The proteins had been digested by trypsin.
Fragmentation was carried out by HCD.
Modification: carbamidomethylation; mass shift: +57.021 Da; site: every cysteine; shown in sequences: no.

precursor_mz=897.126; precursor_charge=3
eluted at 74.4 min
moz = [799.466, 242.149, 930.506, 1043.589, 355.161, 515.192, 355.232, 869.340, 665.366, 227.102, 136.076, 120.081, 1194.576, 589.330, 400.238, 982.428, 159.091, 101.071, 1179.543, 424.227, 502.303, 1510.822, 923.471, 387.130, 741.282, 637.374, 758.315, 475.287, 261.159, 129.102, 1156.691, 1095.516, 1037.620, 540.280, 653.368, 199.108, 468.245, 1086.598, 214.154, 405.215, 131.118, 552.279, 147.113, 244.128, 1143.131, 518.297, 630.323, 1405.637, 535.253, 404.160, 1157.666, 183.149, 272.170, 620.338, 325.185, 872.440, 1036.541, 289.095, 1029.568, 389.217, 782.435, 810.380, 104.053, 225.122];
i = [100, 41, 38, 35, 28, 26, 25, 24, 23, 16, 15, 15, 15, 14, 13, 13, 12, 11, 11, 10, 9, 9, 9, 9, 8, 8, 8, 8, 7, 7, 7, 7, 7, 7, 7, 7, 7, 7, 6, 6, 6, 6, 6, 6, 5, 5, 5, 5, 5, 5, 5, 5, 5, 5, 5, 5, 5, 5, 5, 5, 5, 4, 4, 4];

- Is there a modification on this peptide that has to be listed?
  No, nothing to report.

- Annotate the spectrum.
  101.071,imm. Q
104.053,imm. M
120.081,imm. F
129.102,y1-H2O
136.076,imm. Y
147.113,y1
199.108,int PE-CO
214.154,a2
225.122,b2-NH3
227.102,int PE
242.149,b2
261.159,int LF
289.095,int CQ
325.185,int PIN
355.161,int QPE
355.232,b3
387.130,int PEC
389.217,int QLF
400.238,y7²⁺
468.245,int PEQI
475.287,y4
502.303,b4
515.192,int PECQ
540.280,int PINSQ
552.279,int QLFY
589.330,y5
637.374,a5
665.366,b5
741.282,int PECQPE
782.435,y7-NH3
799.466,y7
930.506,y8
1043.589,y9
1156.691,y10
1179.543,b9
1405.637,b11
1510.822,y13

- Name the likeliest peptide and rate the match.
  LQLFYPECQPEQILMPINSQLK
Estimated confidence: 0.99

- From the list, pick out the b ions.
  b2, b3, b4, b5, b9 and b11.